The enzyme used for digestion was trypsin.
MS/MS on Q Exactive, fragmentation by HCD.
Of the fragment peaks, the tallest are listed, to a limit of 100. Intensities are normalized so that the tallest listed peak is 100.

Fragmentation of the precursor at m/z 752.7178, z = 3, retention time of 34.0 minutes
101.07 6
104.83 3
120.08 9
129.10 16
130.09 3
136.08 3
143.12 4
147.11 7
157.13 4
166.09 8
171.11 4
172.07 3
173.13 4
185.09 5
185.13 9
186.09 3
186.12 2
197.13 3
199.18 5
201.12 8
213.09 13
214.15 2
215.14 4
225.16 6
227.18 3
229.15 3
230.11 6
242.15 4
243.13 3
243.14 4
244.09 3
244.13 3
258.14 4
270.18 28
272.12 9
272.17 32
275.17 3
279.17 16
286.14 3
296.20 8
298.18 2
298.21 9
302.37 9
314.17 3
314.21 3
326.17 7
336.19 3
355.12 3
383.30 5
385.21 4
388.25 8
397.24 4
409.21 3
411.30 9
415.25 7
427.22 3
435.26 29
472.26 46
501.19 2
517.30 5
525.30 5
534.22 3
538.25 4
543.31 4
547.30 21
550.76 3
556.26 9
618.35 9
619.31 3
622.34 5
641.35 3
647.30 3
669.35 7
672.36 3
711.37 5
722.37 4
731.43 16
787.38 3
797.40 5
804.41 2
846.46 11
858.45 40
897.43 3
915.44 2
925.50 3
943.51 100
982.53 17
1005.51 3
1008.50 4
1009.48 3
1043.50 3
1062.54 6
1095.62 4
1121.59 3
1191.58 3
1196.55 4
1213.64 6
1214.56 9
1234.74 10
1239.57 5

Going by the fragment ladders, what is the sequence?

The precursor's neutral mass is 2255.132 Da, given m/z 752.7178 and charge 3+.

Take water plus a proton (19.018) as the start and read the y series from the C-terminus:
y1 147.11: +128.09 = K
y2 275.17: +128.06 = Q
y3 388.25: +113.08 = L/I
y4 517.30: +129.05 = E
y5 618.35: +101.05 = T
y6 731.43: +113.08 = L/I
y7 846.46: +115.03 = D
y8 943.51: +97.05 = P
y? 1213.64: +270.13 = a mass that would fit N + R
From the last y ion to the whole peptide (MH+): 1042.50 = an unassigned stretch

b series | from N-terminus | start H+ (1.007):
b2 201.12: +200.11 = a mass that would fit L/I + S, or T + V
b3 314.21: +113.09 = L/I
b4 415.25: +101.04 = T
b5 543.31: +128.06 = Q
b6 672.36: +129.05 = E
b7 787.38: +115.02 = D
b8 915.44: +128.06 = Q
b9 1043.50: +128.06 = Q
b? 1214.56: +171.06 = a mass that would fit G + N

b 1214.56 plus y 943.51 differs from the neutral mass plus two protons by 99.08 = V

Putting the steps together: {200.11}LTQEDQQ{171.06}VPDLTELQK. This is not a full sequence. Mass does not tell L from I, so L stands for either.

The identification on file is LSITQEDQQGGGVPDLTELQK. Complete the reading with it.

200.11: LS, 200.116 by calculation
171.06: GGG, 171.064 by calculation
The whole peptide comes to 2255.128 Da, against 2255.132 measured.

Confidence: very strong, 99%
Labelled peaks: 101.07 immonium Q, 129.10 y1-H2O, 130.09 y1-NH3, 147.11 y1, 172.07 internal GGG, 173.13 a2, 201.12 b2, 258.14 y2-NH3, 275.17 y2, 296.20 b3-H2O, 314.21 b3, 326.17 internal PDL, 388.25 y3, 397.24 b4-H2O, 415.25 b4, 427.22 internal PDLT, 472.26 y8++, 501.19 internal QEDQ, 517.30 y4, 525.30 b5-H2O, 543.31 b5, 556.26 internal PDLTE, 618.35 y5, 669.35 internal PDLTEL, 672.36 b6, 731.43 y6, 787.38 b7, 846.46 y7, 897.43 b8-H2O, 915.44 b8, 925.50 y8-H2O, 943.51 y8, 1043.50 b9, 1196.55 b12-H2O, 1213.64 y12, 1214.56 b12
Apparently also in the isolation window: LAEEGFPVDPQFR (2+), giving 185.13 b2, 314.17 b3, 547.30 y4, 647.30 b6, 858.45 y7, 1005.51 y8, 1062.54 y9, 1191.58 y10